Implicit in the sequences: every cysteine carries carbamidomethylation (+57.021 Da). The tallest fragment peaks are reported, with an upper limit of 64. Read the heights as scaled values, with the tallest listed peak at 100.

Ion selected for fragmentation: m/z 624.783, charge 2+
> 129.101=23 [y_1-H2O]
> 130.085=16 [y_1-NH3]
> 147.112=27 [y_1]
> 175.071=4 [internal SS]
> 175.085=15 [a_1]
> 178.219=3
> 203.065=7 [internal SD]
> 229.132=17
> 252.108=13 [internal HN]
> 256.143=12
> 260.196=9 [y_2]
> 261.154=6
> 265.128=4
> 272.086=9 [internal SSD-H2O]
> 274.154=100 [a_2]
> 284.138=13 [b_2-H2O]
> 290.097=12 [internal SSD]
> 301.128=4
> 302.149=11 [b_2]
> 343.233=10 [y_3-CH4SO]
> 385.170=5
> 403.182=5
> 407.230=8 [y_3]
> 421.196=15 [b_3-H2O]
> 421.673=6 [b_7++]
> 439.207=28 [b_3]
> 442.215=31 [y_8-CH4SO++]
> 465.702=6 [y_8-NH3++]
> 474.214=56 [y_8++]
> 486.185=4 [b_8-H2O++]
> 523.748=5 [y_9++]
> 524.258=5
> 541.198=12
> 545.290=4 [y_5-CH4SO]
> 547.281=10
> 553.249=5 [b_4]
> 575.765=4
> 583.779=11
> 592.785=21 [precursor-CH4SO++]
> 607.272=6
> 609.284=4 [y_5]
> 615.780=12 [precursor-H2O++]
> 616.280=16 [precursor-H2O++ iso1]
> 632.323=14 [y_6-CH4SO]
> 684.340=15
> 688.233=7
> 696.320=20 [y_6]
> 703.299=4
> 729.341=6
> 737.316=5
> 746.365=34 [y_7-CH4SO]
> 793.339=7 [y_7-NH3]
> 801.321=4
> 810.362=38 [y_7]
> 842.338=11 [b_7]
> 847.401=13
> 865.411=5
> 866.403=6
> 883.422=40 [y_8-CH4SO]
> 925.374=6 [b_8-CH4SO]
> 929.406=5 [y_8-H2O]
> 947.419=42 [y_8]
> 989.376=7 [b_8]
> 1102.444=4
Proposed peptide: W[+15.9949]VHNSSDM[+15.9949]IK (highly likely, 90%)
Mods: oxidation on W1 and oxidation on M8
Calculated monoisotopic mass: 1247.5605 Da
Protein match: Cytochrome c, class I (Fjoh_1634, A5FJF1)
Residues whose order the peaks leave open: S6-D7

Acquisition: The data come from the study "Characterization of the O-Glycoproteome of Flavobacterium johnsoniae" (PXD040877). The sample material stems from Flavobacterium johnsoniae UW101. Sample conditions: strain: UW101; material: soluble fraction; extract: SDS-PAGE gel bands, trypsin digest. Proteolysis was carried out with trypsin. Acquisition was done on Orbitrap Fusion Lumos.